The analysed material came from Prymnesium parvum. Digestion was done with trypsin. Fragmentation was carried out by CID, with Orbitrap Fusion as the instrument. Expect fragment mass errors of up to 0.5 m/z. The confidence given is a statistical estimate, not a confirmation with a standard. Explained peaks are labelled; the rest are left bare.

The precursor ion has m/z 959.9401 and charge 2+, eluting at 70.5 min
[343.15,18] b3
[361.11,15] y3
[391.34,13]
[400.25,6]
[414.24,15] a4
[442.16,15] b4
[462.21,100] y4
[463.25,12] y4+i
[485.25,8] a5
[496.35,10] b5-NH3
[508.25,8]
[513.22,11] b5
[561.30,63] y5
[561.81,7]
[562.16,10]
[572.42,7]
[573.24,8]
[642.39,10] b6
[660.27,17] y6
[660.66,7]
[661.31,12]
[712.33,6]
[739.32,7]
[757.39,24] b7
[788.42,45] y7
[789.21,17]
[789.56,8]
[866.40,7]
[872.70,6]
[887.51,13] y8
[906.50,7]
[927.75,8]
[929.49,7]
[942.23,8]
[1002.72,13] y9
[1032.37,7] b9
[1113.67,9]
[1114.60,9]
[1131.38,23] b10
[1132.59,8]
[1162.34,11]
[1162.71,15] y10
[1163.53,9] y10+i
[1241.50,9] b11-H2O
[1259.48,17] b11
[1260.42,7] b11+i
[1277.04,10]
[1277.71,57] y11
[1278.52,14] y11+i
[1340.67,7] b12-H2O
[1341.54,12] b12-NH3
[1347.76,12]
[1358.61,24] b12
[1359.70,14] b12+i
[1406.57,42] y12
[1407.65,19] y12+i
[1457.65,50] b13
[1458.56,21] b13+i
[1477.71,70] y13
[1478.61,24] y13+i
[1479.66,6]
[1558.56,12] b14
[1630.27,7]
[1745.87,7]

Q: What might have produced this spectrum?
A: LNDVAEDC[Carbamidomethyl]DVQVVTADR (secure)

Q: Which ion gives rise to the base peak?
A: m/z 462.21: y4, the last 4 residues (TADR), charge 1+.

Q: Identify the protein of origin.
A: NYN domain-containing protein (AB1Y20_013450, A0AB34IHS0), residues 129 to 145.

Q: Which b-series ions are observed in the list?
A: b3, b4, b5, b6, b7, b9, b10, b11, b12, b13 and b14.